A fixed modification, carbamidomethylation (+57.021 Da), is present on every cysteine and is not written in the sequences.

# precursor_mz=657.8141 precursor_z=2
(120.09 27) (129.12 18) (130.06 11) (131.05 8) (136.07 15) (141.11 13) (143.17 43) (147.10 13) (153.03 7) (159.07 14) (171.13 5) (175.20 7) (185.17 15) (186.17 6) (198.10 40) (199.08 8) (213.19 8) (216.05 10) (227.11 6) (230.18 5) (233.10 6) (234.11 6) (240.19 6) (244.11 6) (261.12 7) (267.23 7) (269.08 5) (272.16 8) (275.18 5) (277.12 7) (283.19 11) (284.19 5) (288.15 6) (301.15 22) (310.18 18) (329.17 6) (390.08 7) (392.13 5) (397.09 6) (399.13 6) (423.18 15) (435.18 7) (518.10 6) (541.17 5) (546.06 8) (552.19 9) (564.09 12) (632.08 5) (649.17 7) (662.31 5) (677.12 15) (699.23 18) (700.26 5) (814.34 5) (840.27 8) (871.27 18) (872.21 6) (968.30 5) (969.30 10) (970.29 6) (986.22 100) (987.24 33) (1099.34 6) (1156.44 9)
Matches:
1. ASGIN(deam)GDFELYK | confident
Theoretical neutral mass: 1313.6139 Da
Explained intensity: 58%
Precursor neutral mass: 1313.614 Da
Order taken from the database: A1-S2
Matched peaks:
| m/z | ion |
|---|---|
| 147.10 | y1 |
| 310.18 | y2 |
| 423.18 | y3 |
| 552.19 | y4 |
| 699.23 | y5 |
| 814.34 | y6 |
| 871.27 | y7 |
| 986.22 | y8 |
| 1099.34 | y9 |
| 1156.44 | y10 |
| 159.07 | b2 |
| 216.05 | b3 |
| 329.17 | b4 |
| 129.12 | y1-H2O |
| 968.30 | y8-H2O |
| 969.30 | y8-NH3 |
| 141.11 | b2-H2O |
| 198.10 | b3-H2O |
| 301.15 | a4 |
| 120.09 | imm(F) |
| 136.07 | imm(Y) |
| 700.26 | y5 isotope |
| 872.21 | y7 isotope |
| 970.29 | y8-NH3 isotope |
| 987.24 | y8 isotope |

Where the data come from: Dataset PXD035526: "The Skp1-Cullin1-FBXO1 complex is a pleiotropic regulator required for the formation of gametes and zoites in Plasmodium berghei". The sample was prepared from Plasmodium berghei anka. Sample details: strain: ANKA; extract: anti-HA co-immunoprecipitation. Fragment m/z values are accurate only to about 0.5.